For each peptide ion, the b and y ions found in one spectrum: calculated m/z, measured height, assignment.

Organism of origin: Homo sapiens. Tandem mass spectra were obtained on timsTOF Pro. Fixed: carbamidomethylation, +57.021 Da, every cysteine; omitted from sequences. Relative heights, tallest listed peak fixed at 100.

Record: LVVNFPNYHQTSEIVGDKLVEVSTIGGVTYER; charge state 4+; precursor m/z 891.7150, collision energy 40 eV
BEGIN PEAKS
213.160 16 (b2)
304.162 9 (y2)
312.228 12 (b3)
426.271 16 (b4)
447.738 7 (y8^2+)
467.225 13 (y3)
498.261 10 (y9^2+)
541.777 10 (y10^2+)
542.782 6 (b9^2+)
568.273 18 (y4)
573.340 22 (b5)
591.312 8 (y11^2+)
606.812 16 (b10^2+)
657.336 9 (b11^2+)
667.341 12 (y5)
670.392 4 (b6)
700.852 7 (b12^2+)
724.362 32 (y6)
765.373 12 (b13^2+)
781.384 100 (y7)
784.435 2 (b7)
821.915 11 (b14^2+)
825.957 6 (y15^2+)
871.449 5 (b15^2+)
883.470 7 (y16^2+)
894.468 22 (y8)
899.960 12 (b16^2+)
911.981 8 (y17^2+)
947.499 4 (b8)
957.473 7 (b17^2+)
961.515 7 (y18^2+)
995.516 18 (y9)
1018.057 8 (y19^2+)
1021.521 11 (b18^2+)
1078.063 5 (b19^2+)
1082.548 16 (y10)
1082.578 6 (y20^2+)
1084.557 6 (b9)
1126.094 6 (y21^2+)
1127.597 4 (b20^2+)
1176.618 8 (y22^2+)
1181.616 11 (y11)
1192.118 7 (b21^2+)
1212.616 3 (b10)
1240.648 8 (y23^2+)
1241.652 13 (b22^2+)
1285.168 4 (b23^2+)
1309.177 4 (y24^2+)
1310.659 6 (y12)
1313.664 4 (b11)
1335.692 8 (b24^2+)
1409.727 14 (y13)
1496.257 4 (y27^2+)
1522.811 5 (y14)
1529.738 2 (b13)
1650.906 2 (y15)
END PEAKS

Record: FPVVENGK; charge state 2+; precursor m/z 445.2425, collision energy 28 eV
BEGIN PEAKS
318.177 81 (y3)
447.220 100 (y4)
546.288 62 (y5)
645.357 39 (y6)
686.351 46 (b6)
742.409 30 (y7)
END PEAKS

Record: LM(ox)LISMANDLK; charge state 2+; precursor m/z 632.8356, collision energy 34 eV
BEGIN PEAKS
261.127 44 (b2)
374.211 100 (b3)
487.295 29 (b4)
489.267 39 (y4)
560.304 43 (y5)
691.344 44 (y6)
705.367 44 (b6)
778.376 50 (y7)
891.460 45 (y8)
1004.544 53 (y9)
END PEAKS

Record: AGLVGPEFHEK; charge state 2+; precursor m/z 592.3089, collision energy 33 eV
BEGIN PEAKS
242.150 37 (b3)
413.214 25 (y3)
560.283 39 (y4)
786.378 26 (y6)
843.400 100 (y7)
942.468 37 (y8)
1055.552 36 (y9)
END PEAKS

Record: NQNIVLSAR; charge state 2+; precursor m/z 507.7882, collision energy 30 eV
BEGIN PEAKS
243.109 29 (b2)
333.188 39 (y3)
357.152 30 (b3)
446.272 35 (y4)
545.341 100 (y5)
658.425 24 (y6)
772.468 48 (y7)
900.526 14 (y8)
END PEAKS